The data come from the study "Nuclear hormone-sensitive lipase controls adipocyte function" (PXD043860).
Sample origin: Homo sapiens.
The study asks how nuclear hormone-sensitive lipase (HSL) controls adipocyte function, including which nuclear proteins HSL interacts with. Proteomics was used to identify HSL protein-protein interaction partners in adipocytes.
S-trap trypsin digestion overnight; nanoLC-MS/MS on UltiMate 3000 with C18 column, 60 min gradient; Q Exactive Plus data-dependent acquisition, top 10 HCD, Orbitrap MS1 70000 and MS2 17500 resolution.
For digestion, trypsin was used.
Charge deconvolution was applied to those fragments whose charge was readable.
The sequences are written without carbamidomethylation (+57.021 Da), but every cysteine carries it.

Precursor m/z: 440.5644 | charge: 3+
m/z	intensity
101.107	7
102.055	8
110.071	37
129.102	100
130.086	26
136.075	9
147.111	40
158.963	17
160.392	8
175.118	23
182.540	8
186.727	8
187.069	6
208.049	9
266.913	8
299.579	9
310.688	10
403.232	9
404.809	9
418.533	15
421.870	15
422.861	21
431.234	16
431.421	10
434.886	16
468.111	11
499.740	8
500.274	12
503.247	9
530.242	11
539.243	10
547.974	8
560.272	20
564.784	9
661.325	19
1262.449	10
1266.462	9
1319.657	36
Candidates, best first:
* KWM(+15.99)KTEGGAPAK 0.90
Elemental formula: C58H94N16O17S
Precursor mass error: +0.8 ppm
Precursor neutral mass: 1318.671 Da
Order not fixed by the main ion series: K1-E6, G7-A9, P10-A11
Marked peaks:
m/z 101.11: a1
m/z 102.06: E immonium
m/z 129.10: y1-H2O
m/z 130.09: y1-NH3
m/z 147.11: y1
m/z 434.89: parent-NH3^3+
m/z 500.27: y6
m/z 503.25: b9^2+